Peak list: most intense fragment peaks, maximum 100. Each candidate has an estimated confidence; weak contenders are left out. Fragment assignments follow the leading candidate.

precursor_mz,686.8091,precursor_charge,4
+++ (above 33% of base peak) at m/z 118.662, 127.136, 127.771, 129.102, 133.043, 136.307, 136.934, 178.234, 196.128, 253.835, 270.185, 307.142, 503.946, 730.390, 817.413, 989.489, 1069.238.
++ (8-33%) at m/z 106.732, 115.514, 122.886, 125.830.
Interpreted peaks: y1-H2O = 129.102, imm(C(cam)) = 133.043, y2 = 307.142, y7 = 730.390, y8 = 817.413, y10 = 989.489
Likeliest peptide: IKDAM(+15.99)IC(+57.02)AGASGVSSC(+57.02)MGDSGGPLVC(+57.02)K [35%] / IKDAMIC(+57.02)AGASGVSSC(+57.02)M(+15.99)GDSGGPLVC(+57.02)K [25%]
Measured neutral mass: 2743.207 Da

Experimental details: Protease for the digest: trypsin. The fragmentation method was HCD.